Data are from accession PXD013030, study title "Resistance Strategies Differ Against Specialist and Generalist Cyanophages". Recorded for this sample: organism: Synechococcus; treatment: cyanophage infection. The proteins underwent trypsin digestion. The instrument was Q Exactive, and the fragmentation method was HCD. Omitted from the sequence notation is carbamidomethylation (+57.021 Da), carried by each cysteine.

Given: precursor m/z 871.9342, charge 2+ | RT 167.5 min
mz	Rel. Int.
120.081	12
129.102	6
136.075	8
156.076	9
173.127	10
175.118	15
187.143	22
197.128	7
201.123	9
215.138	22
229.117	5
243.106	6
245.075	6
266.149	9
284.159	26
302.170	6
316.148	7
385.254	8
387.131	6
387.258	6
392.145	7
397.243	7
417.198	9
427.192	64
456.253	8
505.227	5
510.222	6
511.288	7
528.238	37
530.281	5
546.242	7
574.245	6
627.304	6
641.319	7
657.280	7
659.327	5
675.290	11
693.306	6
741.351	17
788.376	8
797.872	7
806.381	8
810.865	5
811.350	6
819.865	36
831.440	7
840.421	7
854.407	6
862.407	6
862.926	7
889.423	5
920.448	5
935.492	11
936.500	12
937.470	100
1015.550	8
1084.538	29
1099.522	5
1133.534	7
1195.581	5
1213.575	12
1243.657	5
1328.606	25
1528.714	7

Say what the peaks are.
immonium F 120.081, y1 156.076, int(SI-CO) 173.127, a2 187.143, b2-H2O 197.128, int(SI) 201.123, b2 215.138, int(ID) 229.117, y2 243.106, int(DE) 245.075, b3-H2O 284.159, b3 302.170, int(SID) 316.148, int(DEF) 392.145, b4-H2O 397.243, int(TSID) 417.198, y4 427.192, int(IDEF) 505.227, y5-H2O 510.222, int(PVNVT) 511.288, y5 528.238, b5 530.281, y6 627.304, b6-H2O 641.319, b6 659.327, y7 741.351, b7-H2O 788.376, b7 806.381, y8 840.421, precursor-H2O(2+) 862.926, y9-NH3 920.448, y9 937.470, y10 1084.538, b10-NH3 1099.522, y11-H2O 1195.581, y11 1213.575, y12 1328.606, y14 1528.714

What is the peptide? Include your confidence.
ITSIDEFPVNVTPSSH [confident, 99%]

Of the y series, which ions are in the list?
y1, y2, y4, y5, y6, y7, y8, y9, y10, y11, y12 and y14.